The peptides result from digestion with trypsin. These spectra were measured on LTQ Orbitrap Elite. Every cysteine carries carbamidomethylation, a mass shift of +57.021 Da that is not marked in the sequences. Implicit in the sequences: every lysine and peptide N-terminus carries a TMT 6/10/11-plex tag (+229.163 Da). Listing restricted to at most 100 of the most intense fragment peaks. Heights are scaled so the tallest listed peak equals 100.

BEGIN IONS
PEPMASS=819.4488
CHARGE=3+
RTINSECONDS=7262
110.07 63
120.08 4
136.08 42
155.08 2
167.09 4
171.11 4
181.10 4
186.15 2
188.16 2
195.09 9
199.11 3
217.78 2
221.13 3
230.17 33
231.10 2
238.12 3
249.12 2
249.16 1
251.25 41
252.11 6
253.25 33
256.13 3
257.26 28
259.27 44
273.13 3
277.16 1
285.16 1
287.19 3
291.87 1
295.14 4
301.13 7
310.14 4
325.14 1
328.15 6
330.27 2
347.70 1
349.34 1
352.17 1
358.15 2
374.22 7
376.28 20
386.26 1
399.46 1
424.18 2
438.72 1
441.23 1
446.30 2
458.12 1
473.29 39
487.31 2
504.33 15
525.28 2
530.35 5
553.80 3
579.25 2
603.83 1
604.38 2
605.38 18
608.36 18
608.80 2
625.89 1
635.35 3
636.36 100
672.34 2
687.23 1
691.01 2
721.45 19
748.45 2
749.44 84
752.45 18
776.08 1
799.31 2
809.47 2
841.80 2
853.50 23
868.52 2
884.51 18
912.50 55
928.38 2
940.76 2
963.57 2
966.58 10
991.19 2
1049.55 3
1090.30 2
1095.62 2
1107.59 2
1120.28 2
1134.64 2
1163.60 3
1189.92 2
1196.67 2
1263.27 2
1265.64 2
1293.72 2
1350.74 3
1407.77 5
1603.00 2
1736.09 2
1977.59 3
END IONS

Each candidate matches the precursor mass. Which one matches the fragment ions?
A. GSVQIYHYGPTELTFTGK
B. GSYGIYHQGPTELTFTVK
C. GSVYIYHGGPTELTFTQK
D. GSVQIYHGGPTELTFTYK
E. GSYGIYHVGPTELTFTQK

C = GSVYIYHGGPTELTFTQK. Compare the matched b and y ions: 4 for A, 3 for B, 21 for C, 4 for D and 14 for E.

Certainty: near certain, 99%
Peak identities: 376.28 [y1], 504.33 [y2], 605.38 [y3], 752.45 [y4], 853.50 [y5], 966.58 [y6], 1095.62 [y7], 1196.67 [y8], 1293.72 [y9], 1350.74 [y10], 1407.77 [y11], 287.19 [b1], 374.22 [b2], 473.29 [b3], 636.36 [b4], 749.44 [b5], 912.50 [b6], 1049.55 [b7], 525.28 [b7^2], 553.80 [b8^2], 1163.60 [b9], 487.31 [y2-NH3], 672.34 [b11-H2O^2], 608.36 [a4], 721.45 [a5], 884.51 [a6], 155.08 [GP internal], 167.09 [HG-CO internal], 171.11 [PT-CO internal], 181.10 [PT-H2O internal], 195.09 [HG internal], 199.11 [PT internal], 221.13 [TF-CO internal], 231.10 [TE internal], 238.12 [GPT-H2O internal], 249.12 [TF internal], 249.16 [YI-CO internal], 252.11 [HGG internal], 256.13 [GPT internal], 273.13 [YH-CO internal], 277.16 [YI internal], 301.13 [YH internal], 310.14 [PTE-H2O internal], 328.15 [PTE internal], 358.15 [YHG internal], 441.23 [PTEL internal], 110.07 [imm. H], 120.08 [imm. F], 136.08 [imm. Y], 230.17 [intact tag]